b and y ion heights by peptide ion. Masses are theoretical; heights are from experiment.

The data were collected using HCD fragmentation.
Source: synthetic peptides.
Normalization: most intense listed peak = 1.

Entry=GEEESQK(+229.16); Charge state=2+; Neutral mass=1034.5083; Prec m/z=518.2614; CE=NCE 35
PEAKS
187.0713 | 0.640 = b2
316.1139 | 0.150 = b3
376.2757 | 1.000 = y1
504.3343 | 0.390 = y2
591.3663 | 0.860 = y3
720.4089 | 0.280 = y4
849.4515 | 0.100 = y5

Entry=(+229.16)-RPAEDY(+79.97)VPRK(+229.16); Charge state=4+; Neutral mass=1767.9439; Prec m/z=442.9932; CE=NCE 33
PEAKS
193.6393 | 0.150 = b1++
242.1657 | 0.020 = b2++
266.6920 | 0.060 = y2++
277.6842 | 0.070 = b3++
315.2184 | 0.160 = y3++
342.2055 | 0.130 = b4++
364.7527 | 0.070 = y4++
376.2757 | 0.410 = y1
386.2713 | 0.080 = b1
399.7190 | 1.000 = b5++
461.9005 | 0.070 = y9+++
465.2324 | 0.310 = b9+++
486.2675 | 0.540 = y5++
521.2338 | 0.790 = b6++
543.7809 | 0.530 = y6++
570.7681 | 0.280 = b7++
608.3022 | 0.220 = y7++
619.2944 | 0.040 = b8++
643.8208 | 0.120 = y8++
692.3472 | 0.140 = y9++
1041.4604 | 0.020 = b6

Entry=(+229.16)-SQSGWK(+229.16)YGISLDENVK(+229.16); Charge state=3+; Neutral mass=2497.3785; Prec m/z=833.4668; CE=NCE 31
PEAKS
317.2022 | 0.002 = b1
376.2757 | 0.018 = y1
475.3441 | 0.004 = y2
566.8294 | 0.006 = b6++
589.3871 | 0.004 = y3
648.3611 | 0.006 = b7++
676.8718 | 0.008 = b8++
718.4297 | 0.010 = y4
733.4138 | 0.012 = b9++
776.9298 | 0.008 = b10++
833.4566 | 1.000 = y5
862.5034 | 0.002 = y11++
890.9854 | 0.018 = b12++
946.5406 | 0.004 = y6
955.5067 | 0.006 = b13++
984.0538 | 0.004 = y13++
1012.5281 | 0.006 = b14++
1027.5698 | 0.004 = y14++
1033.5728 | 0.010 = y7
1062.0623 | 0.004 = b15++
1091.5990 | 0.004 = y15++
1203.6782 | 0.004 = y9
1366.7416 | 0.004 = y10

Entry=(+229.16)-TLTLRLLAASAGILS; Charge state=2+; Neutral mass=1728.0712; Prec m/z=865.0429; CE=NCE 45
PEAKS
219.1339 | 0.329 = y2
331.2179 | 0.500 = b1
444.3019 | 0.386 = b2
520.8551 | 0.157 = b7++
545.3496 | 0.800 = b3
556.3737 | 0.257 = b8++
591.8922 | 0.443 = b9++
635.4082 | 1.000 = b10++
658.4337 | 0.343 = b4
670.9268 | 0.500 = b11++
699.4375 | 0.814 = b12++
699.9376 | 0.371 = y14++
927.6189 | 0.100 = b6
1040.7029 | 0.114 = b7
1111.7400 | 0.143 = b8
1397.8678 | 0.257 = b12
1398.8679 | 0.171 = y14

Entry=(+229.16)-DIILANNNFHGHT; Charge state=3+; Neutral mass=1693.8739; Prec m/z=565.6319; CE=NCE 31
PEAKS
120.0655 | 0.040 = y1
226.1060 | 0.010 = y4++
257.1244 | 0.050 = y2
299.6403 | 0.030 = y5++
314.1459 | 0.110 = y3
345.1971 | 0.050 = b1
356.6617 | 0.020 = y6++
413.6832 | 0.030 = y7++
451.2048 | 0.150 = y4
458.2812 | 0.430 = b2
470.7047 | 0.060 = y8++
506.2232 | 0.050 = y9++
562.7653 | 0.010 = y10++
571.3653 | 1.000 = b3
598.2732 | 0.100 = y5
684.4493 | 0.560 = b4
691.3749 | 0.020 = b10++
712.3162 | 0.100 = y6
719.8857 | 0.030 = b11++
755.4865 | 0.250 = b5
788.4151 | 0.020 = b12++
826.3591 | 0.100 = y7
869.5294 | 0.090 = b6
940.4020 | 0.120 = y8
983.5723 | 0.030 = b7
1011.4391 | 0.100 = y9
1124.5232 | 0.020 = y10
1244.6836 | 0.020 = b9

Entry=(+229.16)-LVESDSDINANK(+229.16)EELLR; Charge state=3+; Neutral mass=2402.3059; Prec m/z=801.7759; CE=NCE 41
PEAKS
175.1190 | 0.850 = y1
288.2030 | 0.120 = y2
343.2543 | 1.000 = b1
401.2871 | 0.250 = y3
442.3227 | 0.460 = b2
508.8187 | 0.030 = y6++
530.3297 | 0.210 = y4
565.8402 | 0.030 = y7++
571.3653 | 0.320 = b3
601.3588 | 0.070 = y8++
658.3973 | 0.200 = b4
659.3723 | 0.100 = y5
714.9222 | 0.180 = y10++
773.4243 | 0.230 = b5
815.9517 | 0.070 = y12++
860.4563 | 0.050 = b6
873.4652 | 0.020 = y13++
916.9812 | 0.020 = y14++
937.4990 | 0.020 = b13++
975.4832 | 0.450 = b7
981.5025 | 0.020 = y15++
1002.0203 | 0.020 = b14++
1031.0367 | 0.020 = y16++
1088.5673 | 0.050 = b8
1115.1044 | 0.020 = b16++
1130.6731 | 0.030 = y7
1201.7102 | 0.040 = y8
1315.7532 | 0.050 = y9
1387.6903 | 0.020 = b11
1428.8372 | 0.030 = y10
1543.8641 | 0.010 = y11
1630.8961 | 0.010 = y12